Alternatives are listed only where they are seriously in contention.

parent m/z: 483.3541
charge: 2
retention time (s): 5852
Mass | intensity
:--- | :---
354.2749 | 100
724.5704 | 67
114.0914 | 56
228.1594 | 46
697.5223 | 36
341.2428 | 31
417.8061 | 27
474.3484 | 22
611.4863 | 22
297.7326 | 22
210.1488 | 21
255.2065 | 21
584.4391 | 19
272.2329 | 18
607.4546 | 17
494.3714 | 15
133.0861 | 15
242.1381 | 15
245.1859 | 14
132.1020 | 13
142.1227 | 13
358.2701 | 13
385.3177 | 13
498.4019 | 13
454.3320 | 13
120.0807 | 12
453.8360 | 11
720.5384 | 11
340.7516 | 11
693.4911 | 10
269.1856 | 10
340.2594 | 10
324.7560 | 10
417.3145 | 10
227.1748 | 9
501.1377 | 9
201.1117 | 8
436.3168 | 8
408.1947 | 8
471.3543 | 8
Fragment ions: 114.0914 (y1-H2O) | 132.1020 (y1) | 227.1748 (y2-H2O) | 245.1859 (y2) | 269.1856 (b2) | 340.2594 (y3-H2O) | 354.2749 (a3) | 358.2701 (y3) | 471.3543 (y4) | 474.3484 (prec-H2O^2) | 584.4391 (y5) | 697.5223 (y6)
Proposed sequence: (+42.01)-LLLLLLLL (confidence 0.15) / (+42.01)-LLILLLLL (confidence 0.15) / (+42.01)-LILLLLLI (confidence 0.15) / (+42.01)-ILLLLLLL (confidence 0.05)
Precursor neutral mass: 964.694 Da

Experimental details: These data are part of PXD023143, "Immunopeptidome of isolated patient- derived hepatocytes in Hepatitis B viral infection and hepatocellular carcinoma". Sampled organism(s): Homo sapiens. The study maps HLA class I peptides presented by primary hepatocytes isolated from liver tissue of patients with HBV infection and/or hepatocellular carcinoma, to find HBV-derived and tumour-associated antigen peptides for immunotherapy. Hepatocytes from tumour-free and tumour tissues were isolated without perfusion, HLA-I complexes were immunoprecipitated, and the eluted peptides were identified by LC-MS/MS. Experimental condition: extract: HLA-I bound peptides (immunoprecipitation). Keep in mind that nobody digested this sample with a protease before measuring it. Tandem mass spectra were obtained on Orbitrap Fusion Lumos by means of HCD fragmentation.